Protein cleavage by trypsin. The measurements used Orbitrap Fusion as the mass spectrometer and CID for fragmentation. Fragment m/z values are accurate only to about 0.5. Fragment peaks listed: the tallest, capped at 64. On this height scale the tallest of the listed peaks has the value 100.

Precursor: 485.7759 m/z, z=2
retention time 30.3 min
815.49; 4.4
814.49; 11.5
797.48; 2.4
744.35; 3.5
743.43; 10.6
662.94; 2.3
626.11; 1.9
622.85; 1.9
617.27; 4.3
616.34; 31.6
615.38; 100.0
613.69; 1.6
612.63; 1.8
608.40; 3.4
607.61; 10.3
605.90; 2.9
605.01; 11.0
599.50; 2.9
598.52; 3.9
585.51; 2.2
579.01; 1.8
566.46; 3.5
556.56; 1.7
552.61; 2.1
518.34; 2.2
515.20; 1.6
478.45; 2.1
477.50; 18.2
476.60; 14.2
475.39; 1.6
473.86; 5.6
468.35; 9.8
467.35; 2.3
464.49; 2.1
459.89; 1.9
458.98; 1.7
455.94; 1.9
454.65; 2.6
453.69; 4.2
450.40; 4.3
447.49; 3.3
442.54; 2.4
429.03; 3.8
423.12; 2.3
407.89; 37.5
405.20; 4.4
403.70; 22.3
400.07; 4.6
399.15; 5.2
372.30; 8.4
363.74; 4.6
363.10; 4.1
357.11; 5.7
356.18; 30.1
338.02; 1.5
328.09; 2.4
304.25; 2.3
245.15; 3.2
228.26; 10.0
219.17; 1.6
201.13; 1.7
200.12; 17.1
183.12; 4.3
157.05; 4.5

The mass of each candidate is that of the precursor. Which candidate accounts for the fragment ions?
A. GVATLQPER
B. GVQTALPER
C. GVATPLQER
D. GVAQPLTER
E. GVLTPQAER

Pick D, GVAQPLTER. Matched b and y ions stand at 8 for A, 5 for B, 7 for C, 13 for D and 5 for E.

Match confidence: 99%
Peak assignments: 615.38 y5, 407.89 y7++, 616.34 y5 isotope, 356.18 b4, 200.12 a3, 476.60 precursor-H2O++, 814.49 y7, 743.43 y6, 228.26 b3, 372.30 y6++, 357.11 b4 isotope, 405.20 y3, 815.49 y7 isotope, 566.46 b6, 744.35 y6 isotope, 797.48 y7-NH3, 304.25 y2, 518.34 y4